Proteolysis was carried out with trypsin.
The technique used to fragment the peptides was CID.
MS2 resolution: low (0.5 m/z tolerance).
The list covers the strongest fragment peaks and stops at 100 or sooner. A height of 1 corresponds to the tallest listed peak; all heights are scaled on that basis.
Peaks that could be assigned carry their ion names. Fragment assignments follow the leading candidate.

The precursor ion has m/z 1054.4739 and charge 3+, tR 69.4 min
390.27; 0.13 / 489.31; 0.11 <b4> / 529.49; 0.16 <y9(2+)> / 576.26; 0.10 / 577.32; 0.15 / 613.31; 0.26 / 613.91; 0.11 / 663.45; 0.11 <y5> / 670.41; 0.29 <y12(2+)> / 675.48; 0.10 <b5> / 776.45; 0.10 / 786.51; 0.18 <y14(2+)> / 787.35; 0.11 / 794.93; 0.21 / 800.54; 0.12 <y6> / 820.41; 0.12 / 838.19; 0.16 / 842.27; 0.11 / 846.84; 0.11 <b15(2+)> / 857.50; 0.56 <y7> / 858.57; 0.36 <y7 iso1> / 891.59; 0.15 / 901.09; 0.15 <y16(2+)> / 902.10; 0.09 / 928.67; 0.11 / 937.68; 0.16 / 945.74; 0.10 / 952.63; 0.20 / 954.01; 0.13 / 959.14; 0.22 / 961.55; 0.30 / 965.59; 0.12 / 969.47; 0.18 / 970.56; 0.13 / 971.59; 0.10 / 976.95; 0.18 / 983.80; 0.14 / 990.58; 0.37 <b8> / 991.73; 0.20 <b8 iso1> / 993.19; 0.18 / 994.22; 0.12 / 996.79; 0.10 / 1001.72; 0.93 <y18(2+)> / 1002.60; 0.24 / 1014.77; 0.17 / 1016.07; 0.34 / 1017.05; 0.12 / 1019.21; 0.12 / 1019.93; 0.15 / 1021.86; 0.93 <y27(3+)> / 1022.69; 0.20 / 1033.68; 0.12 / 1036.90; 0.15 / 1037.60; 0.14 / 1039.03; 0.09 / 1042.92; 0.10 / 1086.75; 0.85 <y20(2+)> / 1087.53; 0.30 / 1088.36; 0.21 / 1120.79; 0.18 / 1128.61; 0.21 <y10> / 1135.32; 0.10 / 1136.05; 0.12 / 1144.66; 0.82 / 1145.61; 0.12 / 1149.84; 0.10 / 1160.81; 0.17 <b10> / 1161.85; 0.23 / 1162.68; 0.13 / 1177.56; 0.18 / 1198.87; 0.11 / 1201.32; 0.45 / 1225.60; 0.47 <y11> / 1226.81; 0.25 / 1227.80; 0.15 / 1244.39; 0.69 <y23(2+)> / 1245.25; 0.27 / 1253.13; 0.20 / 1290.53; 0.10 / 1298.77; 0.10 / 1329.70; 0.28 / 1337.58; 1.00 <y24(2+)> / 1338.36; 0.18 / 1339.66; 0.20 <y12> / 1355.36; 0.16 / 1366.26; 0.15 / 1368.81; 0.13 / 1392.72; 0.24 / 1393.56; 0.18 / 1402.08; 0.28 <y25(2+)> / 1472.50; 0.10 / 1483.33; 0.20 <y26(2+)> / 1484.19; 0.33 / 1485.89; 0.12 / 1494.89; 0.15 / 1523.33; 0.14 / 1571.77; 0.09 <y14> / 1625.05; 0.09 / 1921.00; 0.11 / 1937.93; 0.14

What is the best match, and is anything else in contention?
1. VPYEWSLDGISNTQTMNPASLGHDDEER (secure, 99%)

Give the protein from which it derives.
Formate acetyltransferase (SAMN02745229_02783, A0A1M5ZWD1, Butyrivibrio fibrisolvens), residues 662 to 689.

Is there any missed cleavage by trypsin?
None were missed.